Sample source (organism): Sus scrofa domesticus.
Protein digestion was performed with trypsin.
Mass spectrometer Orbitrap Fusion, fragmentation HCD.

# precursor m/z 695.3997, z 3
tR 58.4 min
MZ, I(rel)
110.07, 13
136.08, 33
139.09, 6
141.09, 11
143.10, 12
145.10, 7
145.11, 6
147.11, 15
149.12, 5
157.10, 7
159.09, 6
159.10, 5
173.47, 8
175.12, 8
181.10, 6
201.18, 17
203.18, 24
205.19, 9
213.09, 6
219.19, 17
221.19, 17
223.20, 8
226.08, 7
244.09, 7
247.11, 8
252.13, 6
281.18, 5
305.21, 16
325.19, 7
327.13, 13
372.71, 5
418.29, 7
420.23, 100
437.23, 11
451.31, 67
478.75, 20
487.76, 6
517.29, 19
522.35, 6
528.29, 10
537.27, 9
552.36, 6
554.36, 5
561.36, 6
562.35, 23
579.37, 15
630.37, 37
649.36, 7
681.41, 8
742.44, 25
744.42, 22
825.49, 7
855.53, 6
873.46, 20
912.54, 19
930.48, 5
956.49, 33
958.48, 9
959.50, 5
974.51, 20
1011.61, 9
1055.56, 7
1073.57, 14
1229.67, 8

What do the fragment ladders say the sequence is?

Taking the precursor at m/z 695.3997 with its charge of 3+, we get a neutral mass of 2083.177 Da.

y series, reading in from the C-terminus, initial value water plus a proton (19.018):
y1 451.31: +432.29 = K(+304.21)
y2 579.37: +128.06 = Q
y3 742.44: +163.07 = Y
y5 912.54: +170.10 = a gap (could be A + V, or G + L/I, in either order)
y6 1011.61: +99.07 = V
Taking the last y ion from MH+ leaves 1072.57 = a gap, not read here

Reading the b ions from the N-terminus, with a proton (1.007) as the start:
b1 420.23: +419.22 = D with the terminal +304.21
b2 517.29: +97.06 = P
b3 630.37: +113.08 = L/I
b4 744.42: +114.05 = N
b5 873.46: +129.04 = E
b6 974.51: +101.05 = T
b7 1073.57: +99.06 = V
b 1229.67: +156.10 = a gap (could be R, or G + V, in either order)

b 1229.67 plus y 912.54 differs from the neutral mass plus two protons by 57.02 = G
b 1229.67 plus y 742.44 differs from the neutral mass plus two protons by 113.08 = L/I

(itraq8)-DPLNETVVGLYQK(itraq8), calculated mass 2083.177 Da, is the peptide that was matched. The ladders do not distinguish L from I.

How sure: 0.99
Ions assigned: b1 at 420.23; y1 at 451.31; b3 at 630.37; b6-18 at 956.49; Imm-Y at 136.08; y3 at 742.44; y2-17 at 562.35; b4 at 744.42; b5 at 873.46; b6 at 974.51; y5 at 912.54; b2 at 517.29; y2 at 579.37; b7 at 1073.57; y6 at 1011.61; b9 at 1229.67; internal-NE at 244.09; internal-NE-18 at 226.08; b7-18 at 1055.56; internal-PLN at 325.19; internal-VG at 157.10; y2-18 at 561.36